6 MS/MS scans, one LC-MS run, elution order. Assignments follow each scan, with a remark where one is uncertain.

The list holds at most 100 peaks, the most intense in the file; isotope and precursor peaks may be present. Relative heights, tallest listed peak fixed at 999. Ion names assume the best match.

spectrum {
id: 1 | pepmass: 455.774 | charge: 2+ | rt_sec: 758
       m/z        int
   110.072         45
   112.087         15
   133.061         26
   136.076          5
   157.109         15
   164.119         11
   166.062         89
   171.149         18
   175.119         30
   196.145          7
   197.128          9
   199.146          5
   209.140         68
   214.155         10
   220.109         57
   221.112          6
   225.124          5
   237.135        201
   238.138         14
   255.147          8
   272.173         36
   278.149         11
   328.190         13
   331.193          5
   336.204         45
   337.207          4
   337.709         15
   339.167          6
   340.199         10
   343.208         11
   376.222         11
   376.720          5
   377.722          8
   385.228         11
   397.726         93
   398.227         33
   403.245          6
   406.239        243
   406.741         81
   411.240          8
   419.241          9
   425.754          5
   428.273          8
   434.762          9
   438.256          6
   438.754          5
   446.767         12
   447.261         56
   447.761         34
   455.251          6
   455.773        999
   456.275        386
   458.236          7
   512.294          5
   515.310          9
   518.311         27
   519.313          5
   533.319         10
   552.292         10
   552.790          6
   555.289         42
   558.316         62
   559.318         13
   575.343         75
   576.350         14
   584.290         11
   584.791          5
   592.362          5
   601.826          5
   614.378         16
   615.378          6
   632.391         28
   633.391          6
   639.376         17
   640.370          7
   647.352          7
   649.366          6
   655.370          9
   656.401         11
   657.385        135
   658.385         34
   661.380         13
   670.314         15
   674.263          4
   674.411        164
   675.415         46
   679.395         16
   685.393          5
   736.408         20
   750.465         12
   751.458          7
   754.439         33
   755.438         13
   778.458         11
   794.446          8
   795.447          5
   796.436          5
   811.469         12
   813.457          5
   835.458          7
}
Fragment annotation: 175.119 -> y1 +R, 272.173 -> y2 +P, 428.273 -> y3 +R, 575.343 -> y4 +F, 674.411 -> y5 +V, 337.709 -> y5 2+, 811.469 -> y6 +H, 406.239 -> y6 2+, 237.135 -> b2 +VH, 336.204 -> b3 +V, 639.376 -> b5 +FR, 157.109 -> y1-H2O, 255.147 -> y2-NH3, 558.316 -> y4-NH3, 657.385 -> y5-NH3, 794.446 -> y6-NH3, 397.726 -> y6-NH3 2+, 209.140 -> a2, 446.767 -> p-H2O 2+, 447.261 -> p-NH3 2+, 455.773 -> p 2+, 403.245 -> internal-VFR, 110.072 -> H immonium, 112.087 -> R-NH3 immonium, 238.138 -> b2 13C, 337.207 -> b3 13C, 398.227 -> y6-NH3 2+ 13C, 406.741 -> y6 2+ 13C, 447.761 -> p-NH3 2+ 13C, 456.275 -> p 2+ 13C, 559.318 -> y4-NH3 13C, 576.350 -> y4 13C, 658.385 -> y5-NH3 13C, 675.415 -> y5 13C, 795.447 -> y6-NH3 13C
Candidate sequences:
1. VHVFRPR (confident, 99%)
Modifications: none; Intensity explained: 79%; Backbone bonds with an ion: 6 of 6; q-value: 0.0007; Precursor neutral mass: 909.533 Da

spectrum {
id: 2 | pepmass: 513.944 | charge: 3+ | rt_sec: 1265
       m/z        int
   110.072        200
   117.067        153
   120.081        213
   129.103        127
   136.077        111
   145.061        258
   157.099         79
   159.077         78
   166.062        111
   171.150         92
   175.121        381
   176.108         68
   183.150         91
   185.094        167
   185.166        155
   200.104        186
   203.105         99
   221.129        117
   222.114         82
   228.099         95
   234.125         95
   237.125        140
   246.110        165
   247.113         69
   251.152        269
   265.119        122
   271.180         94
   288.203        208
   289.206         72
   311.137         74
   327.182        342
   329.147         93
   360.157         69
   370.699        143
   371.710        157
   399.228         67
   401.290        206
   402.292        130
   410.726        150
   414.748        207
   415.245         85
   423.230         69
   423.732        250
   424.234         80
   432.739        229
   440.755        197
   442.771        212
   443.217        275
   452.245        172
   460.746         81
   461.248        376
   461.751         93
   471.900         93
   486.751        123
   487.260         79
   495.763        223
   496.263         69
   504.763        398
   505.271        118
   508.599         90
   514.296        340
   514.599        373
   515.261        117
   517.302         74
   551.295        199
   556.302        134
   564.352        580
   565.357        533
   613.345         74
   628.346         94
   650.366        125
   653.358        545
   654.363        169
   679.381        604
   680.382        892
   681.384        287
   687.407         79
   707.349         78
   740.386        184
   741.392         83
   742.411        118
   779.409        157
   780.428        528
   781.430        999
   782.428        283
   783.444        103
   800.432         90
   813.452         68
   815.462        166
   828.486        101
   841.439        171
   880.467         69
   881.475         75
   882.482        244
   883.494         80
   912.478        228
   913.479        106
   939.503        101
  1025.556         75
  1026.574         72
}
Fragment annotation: -
Candidate sequences: not identified
Precursor neutral mass: 1538.810 Da

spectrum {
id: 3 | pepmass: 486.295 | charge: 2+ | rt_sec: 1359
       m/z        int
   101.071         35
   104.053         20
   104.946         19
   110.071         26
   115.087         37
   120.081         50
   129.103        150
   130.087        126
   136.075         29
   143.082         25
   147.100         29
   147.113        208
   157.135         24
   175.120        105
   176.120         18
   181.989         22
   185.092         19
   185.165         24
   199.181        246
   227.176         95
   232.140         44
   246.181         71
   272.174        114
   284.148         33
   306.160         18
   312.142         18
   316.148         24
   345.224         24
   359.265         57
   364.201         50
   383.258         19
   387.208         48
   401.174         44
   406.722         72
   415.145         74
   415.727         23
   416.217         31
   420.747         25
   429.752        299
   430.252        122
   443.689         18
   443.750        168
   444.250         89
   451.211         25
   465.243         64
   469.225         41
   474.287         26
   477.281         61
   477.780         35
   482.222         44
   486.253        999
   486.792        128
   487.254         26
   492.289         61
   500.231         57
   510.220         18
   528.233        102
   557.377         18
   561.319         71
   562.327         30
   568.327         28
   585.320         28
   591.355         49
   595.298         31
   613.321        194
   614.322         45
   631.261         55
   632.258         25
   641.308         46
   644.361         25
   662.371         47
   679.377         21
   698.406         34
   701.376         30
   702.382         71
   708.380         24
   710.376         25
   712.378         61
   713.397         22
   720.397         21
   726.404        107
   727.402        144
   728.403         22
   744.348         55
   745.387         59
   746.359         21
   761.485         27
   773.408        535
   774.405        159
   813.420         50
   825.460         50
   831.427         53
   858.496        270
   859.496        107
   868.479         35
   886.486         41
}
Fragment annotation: 147.113 -> y1 +K, 246.181 -> y2 +V, 359.265 -> y3 +I, 474.287 -> y4 +D, 561.319 -> y5 +S, 662.371 -> y6 +T, 858.496 -> y8 +IT[Dehydrated], 429.752 -> y8 2+, 227.176 -> b2 +LI, 613.321 -> b6, 726.404 -> b7 +I, 825.460 -> b8 +V, 129.103 -> y1-H2O, 130.087 -> y1-NH3, 644.361 -> y6-H2O, 727.402 -> y7-H2O, 364.201 -> y7-H2O 2+, 420.747 -> y8-H2O 2+, 595.298 -> b6-H2O, 708.380 -> b7-H2O, 199.181 -> a2, 585.320 -> a6, 698.406 -> a7, 477.281 -> p-H2O 2+, 185.092 -> internal-T[Dehydrated]T, 316.148 -> internal-SDI, 430.252 -> y8 2+ 13C, 477.780 -> p-H2O 2+ 13C, 562.327 -> y5 13C, 614.322 -> b6 13C, 728.403 -> y7-H2O 13C, 859.496 -> y8 13C
Candidate sequences:
1. LIT[Dehydrated]TSDIVK (likely, 75%)
2. LITT[Dehydrated]SDIVK (unlikely, 10%)
Precursor neutral mass: 970.575 Da

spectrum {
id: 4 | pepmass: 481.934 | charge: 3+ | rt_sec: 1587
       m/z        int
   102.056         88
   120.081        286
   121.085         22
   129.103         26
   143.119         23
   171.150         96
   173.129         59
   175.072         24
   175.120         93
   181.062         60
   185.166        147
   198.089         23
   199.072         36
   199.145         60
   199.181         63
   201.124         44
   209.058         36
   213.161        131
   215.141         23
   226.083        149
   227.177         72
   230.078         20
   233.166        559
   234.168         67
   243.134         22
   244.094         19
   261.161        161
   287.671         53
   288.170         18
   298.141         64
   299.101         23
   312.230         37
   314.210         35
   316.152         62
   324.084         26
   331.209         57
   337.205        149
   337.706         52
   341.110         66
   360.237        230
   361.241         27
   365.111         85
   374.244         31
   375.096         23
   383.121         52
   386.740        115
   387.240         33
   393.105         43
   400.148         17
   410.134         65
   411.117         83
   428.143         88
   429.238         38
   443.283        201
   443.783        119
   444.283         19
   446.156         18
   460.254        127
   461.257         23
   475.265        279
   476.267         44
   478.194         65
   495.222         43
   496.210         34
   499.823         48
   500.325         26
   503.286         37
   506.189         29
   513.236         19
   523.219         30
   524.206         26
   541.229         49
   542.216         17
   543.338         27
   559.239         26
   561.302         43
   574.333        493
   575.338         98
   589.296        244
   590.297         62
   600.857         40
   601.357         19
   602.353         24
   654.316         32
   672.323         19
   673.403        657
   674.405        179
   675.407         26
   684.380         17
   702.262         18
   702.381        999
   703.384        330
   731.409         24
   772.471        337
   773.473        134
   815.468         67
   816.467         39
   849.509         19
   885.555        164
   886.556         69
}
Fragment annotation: -
Candidate sequences: unidentified
Precursor neutral mass: 1442.780 Da

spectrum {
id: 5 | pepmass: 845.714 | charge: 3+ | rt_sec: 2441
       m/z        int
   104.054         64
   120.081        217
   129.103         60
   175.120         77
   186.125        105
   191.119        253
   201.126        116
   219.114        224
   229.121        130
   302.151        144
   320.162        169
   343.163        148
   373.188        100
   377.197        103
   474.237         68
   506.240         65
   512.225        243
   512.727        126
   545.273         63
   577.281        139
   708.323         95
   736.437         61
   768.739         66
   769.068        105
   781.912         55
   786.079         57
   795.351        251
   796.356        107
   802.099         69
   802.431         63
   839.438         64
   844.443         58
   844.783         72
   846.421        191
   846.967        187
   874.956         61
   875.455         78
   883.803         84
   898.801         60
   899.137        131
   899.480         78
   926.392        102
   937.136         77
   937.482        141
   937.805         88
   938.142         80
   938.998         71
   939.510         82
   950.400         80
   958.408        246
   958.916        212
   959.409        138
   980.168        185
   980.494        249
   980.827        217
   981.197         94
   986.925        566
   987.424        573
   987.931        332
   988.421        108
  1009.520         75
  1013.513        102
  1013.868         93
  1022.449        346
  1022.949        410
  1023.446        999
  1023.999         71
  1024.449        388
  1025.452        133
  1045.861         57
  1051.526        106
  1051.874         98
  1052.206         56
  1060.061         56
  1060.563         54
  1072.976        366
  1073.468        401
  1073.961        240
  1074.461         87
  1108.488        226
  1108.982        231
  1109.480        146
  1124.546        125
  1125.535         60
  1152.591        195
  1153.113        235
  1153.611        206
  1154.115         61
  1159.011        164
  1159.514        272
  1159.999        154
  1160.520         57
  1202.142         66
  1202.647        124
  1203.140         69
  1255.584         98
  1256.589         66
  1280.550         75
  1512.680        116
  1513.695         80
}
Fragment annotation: -
Candidate sequences: no peptide assigned
Precursor neutral mass: 2534.120 Da

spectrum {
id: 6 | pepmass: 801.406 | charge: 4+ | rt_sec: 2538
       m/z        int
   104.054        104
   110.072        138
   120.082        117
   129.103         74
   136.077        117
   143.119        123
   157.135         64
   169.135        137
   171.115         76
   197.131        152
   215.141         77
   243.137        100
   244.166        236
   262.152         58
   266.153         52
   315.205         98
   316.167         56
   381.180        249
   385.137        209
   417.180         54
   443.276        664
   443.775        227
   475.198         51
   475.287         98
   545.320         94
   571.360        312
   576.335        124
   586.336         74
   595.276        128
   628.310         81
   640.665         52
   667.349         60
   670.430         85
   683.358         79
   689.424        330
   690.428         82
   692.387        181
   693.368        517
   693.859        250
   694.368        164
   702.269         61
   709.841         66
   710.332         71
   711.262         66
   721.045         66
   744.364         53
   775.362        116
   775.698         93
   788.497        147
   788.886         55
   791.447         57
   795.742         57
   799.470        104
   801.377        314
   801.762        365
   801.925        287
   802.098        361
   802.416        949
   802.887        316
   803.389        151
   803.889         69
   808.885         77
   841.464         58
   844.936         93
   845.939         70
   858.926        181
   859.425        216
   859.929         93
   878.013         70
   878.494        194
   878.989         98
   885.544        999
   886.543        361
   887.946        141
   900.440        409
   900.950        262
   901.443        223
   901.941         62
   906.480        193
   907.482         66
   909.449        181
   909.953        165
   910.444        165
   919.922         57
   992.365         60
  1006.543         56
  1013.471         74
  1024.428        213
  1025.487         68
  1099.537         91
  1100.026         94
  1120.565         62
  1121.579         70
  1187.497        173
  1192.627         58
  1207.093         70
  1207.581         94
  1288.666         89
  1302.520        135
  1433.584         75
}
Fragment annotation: -
Candidate sequences: no reliable match
Precursor neutral mass: 3201.595 Da

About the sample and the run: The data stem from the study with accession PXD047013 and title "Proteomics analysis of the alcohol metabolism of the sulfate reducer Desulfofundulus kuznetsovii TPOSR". This one is from Desulfofundulus sp. TPOSR. The sample: strain: TPOSR (DSM 110707); genome: GCF_011393055.1; material: cells; treatment: lactate (20 mM) as electron donor; time: mid-exponential phase. The enzyme used for digestion was trypsin. Mass spectrometer Orbitrap Exploris 480, fragmentation HCD.